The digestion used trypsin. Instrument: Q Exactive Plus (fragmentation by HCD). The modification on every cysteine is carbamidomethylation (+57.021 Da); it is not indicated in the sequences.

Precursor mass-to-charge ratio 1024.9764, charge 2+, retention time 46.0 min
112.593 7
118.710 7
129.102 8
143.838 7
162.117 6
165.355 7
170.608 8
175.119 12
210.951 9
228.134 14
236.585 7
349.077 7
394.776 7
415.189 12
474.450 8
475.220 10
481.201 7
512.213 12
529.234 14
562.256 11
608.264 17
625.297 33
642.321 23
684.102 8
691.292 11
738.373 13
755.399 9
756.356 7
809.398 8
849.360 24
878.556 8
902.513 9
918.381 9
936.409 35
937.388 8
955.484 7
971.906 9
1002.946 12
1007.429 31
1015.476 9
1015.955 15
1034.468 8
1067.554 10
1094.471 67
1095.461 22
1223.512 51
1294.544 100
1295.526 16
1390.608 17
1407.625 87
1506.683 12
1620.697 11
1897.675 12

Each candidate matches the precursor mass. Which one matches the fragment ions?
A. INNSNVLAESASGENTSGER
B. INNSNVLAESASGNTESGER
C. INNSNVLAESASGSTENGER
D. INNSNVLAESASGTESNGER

Choice D, INNSNVLAESASGTESNGER. Matches among the b and y ions: 13 for A, 13 for B, 14 for C and 16 for D.

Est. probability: 99%
Fragment ions:
175.119	y1
475.220	y4
562.256	y5
691.292	y6
849.360	y8
936.409	y9
1007.429	y10
1094.471	y11
1223.512	y12
1294.544	y13
1407.625	y14
1506.683	y15
228.134	b2
642.321	b6
755.399	b7
955.484	b9
918.381	y9-H2O
1390.608	y14-NH3
625.297	b6-NH3
738.373	b7-NH3
1015.955	precursor-H2O²⁺
415.189	int NSNV